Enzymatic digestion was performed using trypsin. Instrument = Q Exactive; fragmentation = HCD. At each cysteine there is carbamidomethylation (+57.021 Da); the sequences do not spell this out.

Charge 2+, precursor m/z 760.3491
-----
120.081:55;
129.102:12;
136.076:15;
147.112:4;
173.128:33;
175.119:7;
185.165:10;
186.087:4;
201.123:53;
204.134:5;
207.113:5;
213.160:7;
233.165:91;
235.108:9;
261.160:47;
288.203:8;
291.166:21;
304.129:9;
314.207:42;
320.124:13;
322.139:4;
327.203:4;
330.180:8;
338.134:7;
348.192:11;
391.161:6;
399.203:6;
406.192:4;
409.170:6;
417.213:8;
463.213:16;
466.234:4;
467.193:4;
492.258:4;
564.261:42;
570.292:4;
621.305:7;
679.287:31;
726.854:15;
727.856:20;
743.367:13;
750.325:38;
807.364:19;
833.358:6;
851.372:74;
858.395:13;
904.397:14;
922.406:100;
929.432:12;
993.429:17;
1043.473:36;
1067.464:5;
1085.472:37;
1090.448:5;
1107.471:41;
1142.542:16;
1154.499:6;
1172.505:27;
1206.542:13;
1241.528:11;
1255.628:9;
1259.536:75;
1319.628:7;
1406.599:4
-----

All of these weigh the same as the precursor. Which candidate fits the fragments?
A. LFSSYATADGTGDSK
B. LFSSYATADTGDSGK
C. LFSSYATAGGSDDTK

The answer is B. b and y ions that find a matching peak: 13 for A, 16 for B and 11 for C.

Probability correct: 0.99
Assigned peaks: {"120.081": "imm. F", "129.102": "y1-H2O", "136.076": "imm. Y", "147.112": "y1", "204.134": "y2", "207.113": "internal-FS-CO", "233.165": "a2", "235.108": "internal-FS", "261.160": "b2", "291.166": "y3", "304.129": "internal-FSS-H2O", "320.124": "internal-SSY-H2O", "322.139": "internal-FSS", "330.180": "b3-H2O", "338.134": "internal-SSY", "348.192": "b3", "406.192": "y4", "409.170": "internal-SSYA", "417.213": "b4-H2O", "463.213": "y5", "564.261": "y6", "679.287": "y7", "750.325": "y8", "833.358": "y9-H2O", "851.372": "y9", "904.397": "y10-H2O", "922.406": "y10", "1067.464": "y11-H2O", "1085.472": "y11", "1154.499": "y12-H2O", "1172.505": "y12", "1241.528": "y13-H2O", "1259.536": "y13", "1406.599": "y14"}